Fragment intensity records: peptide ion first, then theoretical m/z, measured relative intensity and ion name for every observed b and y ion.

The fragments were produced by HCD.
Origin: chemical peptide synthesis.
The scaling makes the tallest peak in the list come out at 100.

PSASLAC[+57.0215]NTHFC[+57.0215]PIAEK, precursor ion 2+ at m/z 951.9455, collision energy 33
	(147.113,44) <y1>
	(185.092,39) <b2>
	(256.129,47) <b3>
	(276.155,17) <y2>
	(343.161,63) <b4>
	(347.193,95) <y3>
	(456.245,11) <b5>
	(557.329,100) <y5>
	(673.784,41) <b12(2+)>
	(717.360,62) <y6>
	(824.385,28) <y14(2+)>
	(864.428,39) <y7>
	(1001.487,35) <y8>
	(1039.463,13) <b10>
	(1186.531,18) <b11>
	(1216.578,30) <y10>
	(1346.562,29) <b12>
	(1376.609,48) <y11>
	(1447.646,42) <y12>

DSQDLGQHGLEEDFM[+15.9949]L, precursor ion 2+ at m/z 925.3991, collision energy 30
	(132.102,2) <y1>
	(203.066,8) <b2>
	(279.137,100) <y2>
	(331.125,15) <b3>
	(426.206,20) <y3>
	(446.152,47) <b4>
	(469.702,1) <b9(2+)>
	(526.244,2) <b10(2+)>
	(541.233,7) <y4>
	(559.236,16) <b5>
	(590.765,8) <b11(2+)>
	(616.257,5) <b6>
	(646.285,2) <y11(2+)>
	(655.286,6) <b12(2+)>
	(712.800,20) <b13(2+)>
	(744.316,3) <b7>
	(786.334,4) <b14(2+)>
	(799.318,2) <y6>
	(881.375,20) <b8>
	(938.396,16) <b9>
	(969.423,3) <y8>
	(1051.480,25) <b10>
	(1106.482,5) <y9>
	(1180.523,27) <b11>
	(1291.562,13) <y11>
	(1309.566,23) <b12>
	(1404.646,3) <y12>
	(1424.592,54) <b13>
	(1519.673,3) <y13>
	(1571.661,18) <b14>

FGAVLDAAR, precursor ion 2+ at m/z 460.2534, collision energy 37
	(175.119,30) <y1>
	(205.097,100) <b2>
	(246.156,4) <y2>
	(273.156,1) <y5(2+)>
	(276.134,41) <b3>
	(317.193,72) <y3>
	(432.220,36) <y4>
	(545.304,72) <y5>
	(644.373,36) <y6>
	(715.410,26) <y7>
	(772.431,52) <y8>

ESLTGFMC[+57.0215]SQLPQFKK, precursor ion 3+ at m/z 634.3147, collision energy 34
	(147.113,46) <y1>
	(217.082,11) <b2>
	(275.208,14) <y2>
	(324.197,6) <y5(2+)>
	(422.276,11) <y3>
	(568.300,23) <y9(2+)>
	(633.820,49) <y10(2+)>
	(647.388,100) <y5>
	(707.354,13) <y11(2+)>
	(735.865,38) <y12(2+)>
	(760.472,20) <y6>
	(786.389,25) <y13(2+)>
	(888.530,8) <y7>
	(975.562,35) <y8>
	(1135.593,30) <y9>
	(1266.633,14) <y10>

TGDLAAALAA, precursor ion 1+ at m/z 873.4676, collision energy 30
	(274.103,34) <b3>
	(387.187,20) <b4>
	(458.225,46) <b5>
	(529.262,69) <b6>
	(600.299,100) <b7>
	(713.383,29) <b8>
	(784.420,11) <b9>

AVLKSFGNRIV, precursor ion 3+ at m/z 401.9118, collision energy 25
	(118.086,6) <y1>
	(171.113,17) <b2>
	(231.170,1) <y2>
	(387.271,2) <y3>
	(460.769,30) <y8(2+)>
	(487.283,4) <b9(2+)>
	(499.324,2) <b5>
	(501.314,7) <y4>
	(517.311,100) <y9(2+)>
	(543.825,1) <b10(2+)>
	(558.336,26) <y5>
	(566.846,21) <y10(2+)>
	(705.404,11) <y6>
	(792.436,48) <y7>
	(920.531,3) <y8>

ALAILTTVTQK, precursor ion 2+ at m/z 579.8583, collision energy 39
	(147.113,19) <y1>
	(185.128,100) <b2>
	(256.166,68) <b3>
	(275.171,10) <y2>
	(369.250,10) <b4>
	(376.219,42) <y3>
	(475.287,13) <y4>
	(576.335,16) <y5>
	(677.383,41) <y6>
	(790.467,42) <y7>
	(903.551,14) <y8>
	(974.588,12) <y9>

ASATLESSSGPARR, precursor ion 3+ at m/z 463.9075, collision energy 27
	(159.076,16) <b2>
	(175.119,2) <y1>
	(230.114,2) <b3>
	(331.161,4) <b4>
	(365.701,3) <y7(2+)>
	(409.217,20) <y8(2+)>
	(473.739,51) <y9(2+)>
	(530.281,58) <y10(2+)>
	(580.805,83) <y11(2+)>
	(616.323,100) <y12(2+)>
	(659.839,38) <y13(2+)>

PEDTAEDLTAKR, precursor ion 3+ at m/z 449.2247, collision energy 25
	(175.119,12) <y1>
	(187.629,1) <y3(2+)>
	(227.103,28) <b2>
	(238.153,19) <y4(2+)>
	(294.695,49) <y5(2+)>
	(303.214,9) <y2>
	(342.130,19) <b3>
	(352.208,21) <y6(2+)>
	(374.251,38) <y3>
	(416.730,9) <y7(2+)>
	(452.248,18) <y8(2+)>
	(475.299,92) <y4>
	(502.772,28) <y9(2+)>
	(514.214,23) <b5>
	(560.286,100) <y10(2+)>
	(588.383,21) <y5>
	(624.807,72) <y11(2+)>
	(643.257,14) <b6>
	(703.410,25) <y6>
	(758.284,64) <b7>
	(832.452,14) <y7>
	(871.368,4) <b8>
	(903.489,8) <y8>
	(1004.537,2) <y9>

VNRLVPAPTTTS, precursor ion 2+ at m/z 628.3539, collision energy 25
	(207.098,20) <y2>
	(308.145,8) <y3>
	(370.220,3) <b3>
	(375.735,2) <b7(2+)>
	(424.261,7) <b8(2+)>
	(474.785,8) <b9(2+)>
	(483.304,6) <b4>
	(506.246,44) <y5>
	(525.309,6) <b10(2+)>
	(575.833,6) <b11(2+)>
	(577.283,3) <y6>
	(582.372,100) <b5>
	(674.336,48) <y7>
	(679.425,3) <b6>
	(750.462,56) <b7>
	(773.404,2) <y8>
	(948.562,15) <b9>
	(1049.610,14) <b10>